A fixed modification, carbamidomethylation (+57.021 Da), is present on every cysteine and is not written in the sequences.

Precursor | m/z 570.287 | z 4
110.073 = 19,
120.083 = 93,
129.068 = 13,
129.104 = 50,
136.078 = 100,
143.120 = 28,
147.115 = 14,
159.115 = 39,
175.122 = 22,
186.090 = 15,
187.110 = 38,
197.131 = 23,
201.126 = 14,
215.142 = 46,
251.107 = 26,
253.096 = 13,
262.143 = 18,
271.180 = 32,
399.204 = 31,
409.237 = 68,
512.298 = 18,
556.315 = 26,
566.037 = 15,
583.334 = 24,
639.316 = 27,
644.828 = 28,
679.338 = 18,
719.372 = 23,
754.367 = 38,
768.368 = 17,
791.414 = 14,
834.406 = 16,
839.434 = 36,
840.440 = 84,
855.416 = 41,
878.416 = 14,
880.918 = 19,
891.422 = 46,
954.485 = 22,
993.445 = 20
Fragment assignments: 110.073: imm. H, 120.083: imm. F, 129.104: y1-H2O, 136.078: imm. Y, 147.115: y1, 215.142: a2, 262.143: y2, 399.204: y3, 566.037: precursor-NH3++++, 583.334: y5, 644.828: y11++, 679.338: y17+++, 768.368: b12-H2O++, 880.918: y15++
Ranking:
#1 EIFKDDEIYRDEAAALHDK, highly likely, 90%
Modifications: none | Chemical formula: C100H152N26O35 | Monoisotopic mass: 2277.0913 Da | Explained intensity: 39% | Bonds covered: 7 of 18 | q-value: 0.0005 | Taxon: Brochothrix thermosphacta | Precursor neutral mass: 2277.119 Da
Likely co-fragmented peptide: QTIADAGYGDYFPHR/3 at m/z 570.94, with 175.122: y1, 409.237: y3, 719.372: y5, 834.406: y6, 891.422: y7

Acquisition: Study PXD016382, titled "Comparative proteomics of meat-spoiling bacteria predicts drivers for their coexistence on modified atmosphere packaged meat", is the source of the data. Recorded for this sample: material: bacterial cells; medium: meat simulation medium; time: exponential growth phase. The protease here was trypsin. How were the spectra acquired? On Q Exactive HF-X, using HCD.